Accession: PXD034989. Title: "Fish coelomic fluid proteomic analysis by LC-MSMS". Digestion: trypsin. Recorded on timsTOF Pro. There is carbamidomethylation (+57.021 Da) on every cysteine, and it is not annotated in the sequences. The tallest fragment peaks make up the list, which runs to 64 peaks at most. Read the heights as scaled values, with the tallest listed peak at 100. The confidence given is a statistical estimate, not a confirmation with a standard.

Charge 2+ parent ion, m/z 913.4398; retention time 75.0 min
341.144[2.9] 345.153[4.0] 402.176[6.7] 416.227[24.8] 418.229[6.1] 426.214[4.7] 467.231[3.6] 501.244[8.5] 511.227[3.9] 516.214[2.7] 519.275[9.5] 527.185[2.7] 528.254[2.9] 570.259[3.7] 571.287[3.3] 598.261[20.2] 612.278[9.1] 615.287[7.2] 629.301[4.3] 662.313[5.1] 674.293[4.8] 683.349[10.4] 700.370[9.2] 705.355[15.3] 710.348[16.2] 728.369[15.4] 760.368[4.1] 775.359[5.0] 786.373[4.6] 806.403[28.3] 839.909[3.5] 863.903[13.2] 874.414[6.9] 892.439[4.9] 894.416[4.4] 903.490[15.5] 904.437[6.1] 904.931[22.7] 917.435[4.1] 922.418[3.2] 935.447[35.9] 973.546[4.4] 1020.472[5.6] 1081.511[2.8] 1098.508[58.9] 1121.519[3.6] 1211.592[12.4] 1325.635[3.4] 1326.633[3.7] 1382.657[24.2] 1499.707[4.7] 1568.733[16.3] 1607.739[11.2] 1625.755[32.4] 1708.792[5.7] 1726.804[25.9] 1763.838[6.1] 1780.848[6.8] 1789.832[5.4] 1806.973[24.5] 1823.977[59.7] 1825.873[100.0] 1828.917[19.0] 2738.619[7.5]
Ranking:
- VTGWGNLYETWTSSPK (0.99)
Elemental formula: C84H120N20O26
Theoretical neutral mass: 1824.8683 Da
Explained intensity: 64%
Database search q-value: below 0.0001
From protein: Prothrombin (f2, A0A8K9UFT4)
Residues: 501-516
Neutral mass: 1824.865 Da
Order not fixed by the main ion series: S13-K16
Identified fragments: 345.153 internal TGW, 402.176 internal TGWG, 418.229 y4+, 426.214 b4-H2O+, 501.244 b5+, 519.275 y5+, 598.261 b6-NH3+, 615.287 b6+, 705.355 y6+, 728.369 b7+, 806.403 y7+, 863.903 y15++, 874.414 b8-NH3+, 904.437 precursor-H2O++, 904.931 precursor-NH3++, 917.435 y8-H2O+, 935.447 y8+, 1020.472 b9+, 1098.508 y9+, 1121.519 b10+, 1211.592 y10+, 1325.635 y11+, 1326.633 y11+ 13C, 1382.657 y12+, 1568.733 y13+, 1607.739 y14-H2O+, 1625.755 y14+, 1708.792 y15-H2O+, 1726.804 y15+, 1825.873 precursor+